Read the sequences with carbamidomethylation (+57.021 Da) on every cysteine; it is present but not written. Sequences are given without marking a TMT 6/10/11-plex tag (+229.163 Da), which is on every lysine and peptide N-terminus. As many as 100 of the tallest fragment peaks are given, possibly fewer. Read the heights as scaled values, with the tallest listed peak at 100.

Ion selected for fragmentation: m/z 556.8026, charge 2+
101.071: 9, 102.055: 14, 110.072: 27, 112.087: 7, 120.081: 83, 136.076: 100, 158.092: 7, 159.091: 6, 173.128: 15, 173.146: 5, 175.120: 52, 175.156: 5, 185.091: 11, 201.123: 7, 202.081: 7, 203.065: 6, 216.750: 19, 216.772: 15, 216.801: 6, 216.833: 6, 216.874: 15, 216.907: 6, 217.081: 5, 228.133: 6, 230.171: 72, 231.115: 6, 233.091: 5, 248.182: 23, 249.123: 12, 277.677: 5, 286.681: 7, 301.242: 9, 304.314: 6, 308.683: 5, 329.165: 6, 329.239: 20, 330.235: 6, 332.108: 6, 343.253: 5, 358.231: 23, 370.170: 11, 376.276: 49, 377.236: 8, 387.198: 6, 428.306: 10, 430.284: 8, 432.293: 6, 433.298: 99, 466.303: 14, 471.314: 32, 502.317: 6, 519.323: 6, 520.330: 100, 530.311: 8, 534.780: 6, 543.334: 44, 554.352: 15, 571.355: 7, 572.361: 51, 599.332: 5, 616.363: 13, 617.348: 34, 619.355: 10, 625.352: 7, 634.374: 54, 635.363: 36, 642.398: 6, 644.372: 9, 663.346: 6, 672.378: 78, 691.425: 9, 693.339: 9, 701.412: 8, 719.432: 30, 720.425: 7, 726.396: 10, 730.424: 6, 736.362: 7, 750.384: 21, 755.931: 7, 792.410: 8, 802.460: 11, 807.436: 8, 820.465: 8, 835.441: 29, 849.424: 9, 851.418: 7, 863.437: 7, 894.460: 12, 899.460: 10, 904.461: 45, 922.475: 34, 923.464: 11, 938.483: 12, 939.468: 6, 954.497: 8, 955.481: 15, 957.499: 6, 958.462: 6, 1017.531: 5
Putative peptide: FFTTPDR
Assignment confidence: 0.70
Peak identities:
  120.08 imm F
  230.17 cleaved tag
  175.12 y_1
  938.48 b_6
  370.17 y_3-17
  726.40 b_4
  377.24 b_1
  625.35 b_3
  736.36 y_6
  112.09 imm R-17
  158.09 y_1-17
  387.20 y_3

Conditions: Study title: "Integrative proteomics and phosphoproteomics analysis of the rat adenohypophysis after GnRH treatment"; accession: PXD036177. The sample was obtained from Rattus norvegicus. Experimental condition: material: adenohypophysis; multiplexed conditions: negative control and GnRH (gonadorelin) treated. Protein cleavage by trypsin. The mass spectrometer used was Q Exactive HF, with HCD as the fragmentation method.